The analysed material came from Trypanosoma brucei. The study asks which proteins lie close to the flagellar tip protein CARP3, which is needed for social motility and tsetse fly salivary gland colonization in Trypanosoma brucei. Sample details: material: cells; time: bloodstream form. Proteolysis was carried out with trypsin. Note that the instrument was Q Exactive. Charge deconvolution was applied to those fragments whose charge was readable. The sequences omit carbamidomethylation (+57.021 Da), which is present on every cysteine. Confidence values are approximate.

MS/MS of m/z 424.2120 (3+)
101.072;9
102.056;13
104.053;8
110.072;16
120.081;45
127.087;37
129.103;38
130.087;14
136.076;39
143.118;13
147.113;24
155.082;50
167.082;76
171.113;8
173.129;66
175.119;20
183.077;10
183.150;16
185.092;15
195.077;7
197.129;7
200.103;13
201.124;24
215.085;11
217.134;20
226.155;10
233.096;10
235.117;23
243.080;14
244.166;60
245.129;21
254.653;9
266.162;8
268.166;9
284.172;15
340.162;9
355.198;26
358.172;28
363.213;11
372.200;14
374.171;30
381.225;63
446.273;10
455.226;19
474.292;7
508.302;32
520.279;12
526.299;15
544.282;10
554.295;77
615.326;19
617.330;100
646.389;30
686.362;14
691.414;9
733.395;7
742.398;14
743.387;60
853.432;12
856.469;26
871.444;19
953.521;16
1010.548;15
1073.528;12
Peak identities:
ion	m/z
y_1 +K	147.113
y_2 +H	284.172
y_3 +P	381.225
y_5 +AY	615.326
y_6 +A	686.362
y_7 +G	743.387
y_7++	372.200
y_8 +L	856.469
y_9 +P	953.521
y_10 +G	1010.548
y_1-H2O	129.103
y_1-NH3	130.087
y_2-H2O	266.162
y_3-H2O	363.213
b_2-H2O	243.080
a_1	102.056
a_2	233.096
internal GAA	200.103
internal GPL	268.166
immonium M	104.053
immonium H	110.072
immonium Y	136.076
Proposed peptide: EMGPLGAAYPHK (0.99)
Monoisotopic mass: 1269.6176 Da; Mass error: -2.7 ppm; Bond coverage: 9 of 11; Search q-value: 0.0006; Taxon: Trypanosoma brucei; Observed mass: 1269.614 Da; Residues whose order the peaks leave open: E1-M2, A8-Y9